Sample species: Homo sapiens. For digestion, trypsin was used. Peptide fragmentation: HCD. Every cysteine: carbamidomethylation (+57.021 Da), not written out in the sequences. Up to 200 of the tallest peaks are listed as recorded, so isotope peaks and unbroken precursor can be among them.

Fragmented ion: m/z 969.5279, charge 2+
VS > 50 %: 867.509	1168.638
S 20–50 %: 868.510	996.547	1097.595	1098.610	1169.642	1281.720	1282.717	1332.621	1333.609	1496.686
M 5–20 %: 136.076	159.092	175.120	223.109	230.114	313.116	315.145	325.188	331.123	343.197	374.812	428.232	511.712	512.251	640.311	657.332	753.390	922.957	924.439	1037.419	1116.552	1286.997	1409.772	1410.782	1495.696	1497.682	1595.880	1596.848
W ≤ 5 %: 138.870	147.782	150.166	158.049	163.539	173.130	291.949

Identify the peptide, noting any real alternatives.
1) QTIWQLATEPTGPLVQR [0.99]

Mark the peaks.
[(867.509, "y8"), (1168.638, "y11"), (1097.595, "y10"), (1282.717, "y12 13C"), (1169.642, "y11 13C"), (1281.720, "y12"), (868.510, "y8 13C"), (996.547, "y9"), (512.251, "b4-NH3"), (1595.880, "y14"), (315.145, "WQ internal"), (325.188, "b3-H2O"), (159.092, "imm W"), (1410.782, "y13 13C"), (753.390, "b6-NH3"), (1409.772, "y13"), (657.332, "b5"), (343.197, "b3"), (640.311, "b5-NH3"), (230.114, "b2"), (175.120, "y1"), (428.232, "IWQ internal")]

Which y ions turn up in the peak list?
y1, y8, y9, y10, y11, y12, y13 and y14.

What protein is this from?
Uncharacterized protein C2orf42 (C2orf42, Q9NWW7), residues 167 to 183.